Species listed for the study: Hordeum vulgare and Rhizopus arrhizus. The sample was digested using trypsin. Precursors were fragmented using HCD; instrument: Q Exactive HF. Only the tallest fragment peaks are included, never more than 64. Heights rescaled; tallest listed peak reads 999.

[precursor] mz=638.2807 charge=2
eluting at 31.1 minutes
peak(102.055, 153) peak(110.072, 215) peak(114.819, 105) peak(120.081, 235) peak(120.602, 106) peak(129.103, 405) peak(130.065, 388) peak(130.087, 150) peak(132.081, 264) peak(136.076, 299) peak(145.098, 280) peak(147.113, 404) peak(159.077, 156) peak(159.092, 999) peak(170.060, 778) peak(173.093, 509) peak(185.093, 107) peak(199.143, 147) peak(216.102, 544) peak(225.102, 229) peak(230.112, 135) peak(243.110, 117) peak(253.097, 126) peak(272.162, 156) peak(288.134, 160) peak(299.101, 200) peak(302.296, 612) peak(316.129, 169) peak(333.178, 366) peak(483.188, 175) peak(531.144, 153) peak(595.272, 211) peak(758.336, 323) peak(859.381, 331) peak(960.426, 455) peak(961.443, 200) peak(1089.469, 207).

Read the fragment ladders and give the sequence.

The neutral mass is 1274.547 Da for the 2+ precursor at m/z 638.2807.

From the C-terminus, the y series, with water plus one proton (19.018) as its origin:
y1 147.113: +128.095 = K
y 333.178: +186.065 = a gap (could be W, or A + D, or E + G, in either order)
y 595.272: +262.094 = a gap (could be D + F, or M + M, in either order)
y 758.336: +163.064 = Y
y 859.381: +101.045 = T
y 960.426: +101.045 = T
y 1089.469: +129.043 = E
Between the last y ion and the whole peptide (MH+): 186.09 = W

Partial sequence: WETTY<262.094><186.065>K.

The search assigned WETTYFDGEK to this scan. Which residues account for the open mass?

262.094 Da is FD, whose residues add up to 262.095.
186.065 Da is GE, whose residues add up to 186.064.
The whole peptide comes to 1274.546 Da, against 1274.547 measured.

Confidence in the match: firm, 99%
Fragment annotation: Imm-W at 159.092 | y8 at 960.426 | y1-H2O at 129.103 | y1 at 147.113 | y3 at 333.178 | y7 at 859.381 | y6 at 758.336 | Imm-Y at 136.076 | Imm-F at 120.081 | y5 at 595.272 | y9 at 1089.469 | internal-YFDG at 483.188 | b2 at 316.129 | a2 at 288.134 | Imm-E at 102.055 | y1-NH3 at 130.087